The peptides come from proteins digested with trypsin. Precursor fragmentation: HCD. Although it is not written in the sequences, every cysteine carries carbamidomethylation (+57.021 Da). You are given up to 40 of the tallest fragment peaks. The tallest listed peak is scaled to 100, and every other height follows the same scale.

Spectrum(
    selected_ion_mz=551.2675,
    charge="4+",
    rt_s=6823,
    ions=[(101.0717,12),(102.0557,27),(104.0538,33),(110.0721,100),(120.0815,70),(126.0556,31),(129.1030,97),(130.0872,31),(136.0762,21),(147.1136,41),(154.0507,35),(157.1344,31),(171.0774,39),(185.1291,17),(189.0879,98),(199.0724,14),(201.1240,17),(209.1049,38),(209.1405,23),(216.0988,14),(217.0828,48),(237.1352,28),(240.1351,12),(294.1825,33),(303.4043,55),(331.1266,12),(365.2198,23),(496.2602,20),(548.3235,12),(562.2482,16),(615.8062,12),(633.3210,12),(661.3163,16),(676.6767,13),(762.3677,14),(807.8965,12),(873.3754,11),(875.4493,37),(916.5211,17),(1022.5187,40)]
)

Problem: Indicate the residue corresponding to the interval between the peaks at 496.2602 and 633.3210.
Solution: The gap is 137.0608, which matches histidine (H), residue mass 137.0589.

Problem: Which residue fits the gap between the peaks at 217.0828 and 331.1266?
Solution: The gap comes to 114.0438. The residue that fits is asparagine (N), residue mass 114.0429.

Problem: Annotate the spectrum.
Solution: {"110.0721": "imm H", "189.0879": "a2", "129.1030": "y1-H2O", "120.0815": "imm F", "217.0828": "b2", "147.1136": "y1", "1022.5187": "y8", "209.1049": "internal AH", "875.4493": "y7", "294.1825": "y2", "104.0538": "imm M", "130.0872": "y1-NH3", "102.0557": "imm E", "365.2198": "y3", "496.2602": "y4", "762.3677": "y6", "199.0724": "b2-H2O", "807.8965": "y14^2", "615.8062": "y10^2", "331.1266": "b3", "633.3210": "y5", "873.3754": "b8"}

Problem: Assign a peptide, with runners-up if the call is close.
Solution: SENEKNNGVAHFLEHMAFK (99%)

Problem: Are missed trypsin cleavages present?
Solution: 1 (after K5).

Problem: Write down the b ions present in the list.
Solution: b2, b3 and b8.